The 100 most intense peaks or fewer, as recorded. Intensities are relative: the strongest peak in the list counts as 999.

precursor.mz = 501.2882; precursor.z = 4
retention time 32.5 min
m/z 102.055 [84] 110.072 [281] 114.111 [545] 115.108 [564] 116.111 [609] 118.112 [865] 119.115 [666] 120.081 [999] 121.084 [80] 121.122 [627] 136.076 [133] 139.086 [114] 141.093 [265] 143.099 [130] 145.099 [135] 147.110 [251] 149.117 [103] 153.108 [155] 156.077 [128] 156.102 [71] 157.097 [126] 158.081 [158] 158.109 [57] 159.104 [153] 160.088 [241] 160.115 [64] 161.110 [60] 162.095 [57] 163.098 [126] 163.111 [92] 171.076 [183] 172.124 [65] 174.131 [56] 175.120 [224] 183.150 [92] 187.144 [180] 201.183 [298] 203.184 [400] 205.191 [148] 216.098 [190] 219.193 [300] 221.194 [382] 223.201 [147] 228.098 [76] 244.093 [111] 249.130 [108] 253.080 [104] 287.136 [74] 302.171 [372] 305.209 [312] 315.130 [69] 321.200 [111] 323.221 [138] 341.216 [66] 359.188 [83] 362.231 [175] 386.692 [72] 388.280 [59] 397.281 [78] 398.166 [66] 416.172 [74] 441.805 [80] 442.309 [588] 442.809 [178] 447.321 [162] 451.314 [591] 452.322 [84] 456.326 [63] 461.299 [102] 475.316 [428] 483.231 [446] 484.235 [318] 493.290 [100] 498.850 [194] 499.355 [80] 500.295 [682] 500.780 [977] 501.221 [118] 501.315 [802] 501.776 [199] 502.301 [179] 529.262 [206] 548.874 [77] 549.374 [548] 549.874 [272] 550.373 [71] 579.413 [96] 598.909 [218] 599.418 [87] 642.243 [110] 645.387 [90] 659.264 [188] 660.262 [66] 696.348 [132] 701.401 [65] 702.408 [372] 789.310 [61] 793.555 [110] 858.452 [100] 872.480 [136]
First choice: TNAENEFVTIK(+304.21)K(+304.21)
Match probability: 0.99
Theoretical neutral mass: 2001.1356 Da | Precursor error: -5.9 ppm | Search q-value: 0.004 | Species: Homo sapiens | Neutral mass: 2001.124 Da | Residues the ladder does not order: T1-N2, N5-E6
Peak annotations:
reporter: 118.112
reporter: 119.115
reporter: 121.122
reporter: 116.111
y1: 451.314
y2(2+): 442.309
reporter: 115.108
y4(2+): 549.374
reporter: 114.111
intact tag: 305.209
y4(2+) isotope: 549.874
y5(2+): 598.909
y3(2+): 498.850
b2: 216.098
b6: 659.264
y2(2+) isotope: 442.809
y1 isotope: 452.322
Imm-E: 102.055
y3(2+) isotope: 499.355
b3: 287.136
b4: 416.172
y4(2+) 2nd isotope: 550.373
int NAE: 315.130
b4-H2O: 398.166
b6 isotope: 660.262

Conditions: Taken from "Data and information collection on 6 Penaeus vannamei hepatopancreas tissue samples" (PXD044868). Sample from Penaeus vannamei. Recorded for this sample: material: hepatopancreas; treatment: white spot syndrome virus infection; time: 12 h post infection. Proteins were proteolysed with trypsin. Which instrument? Q Exactive HF.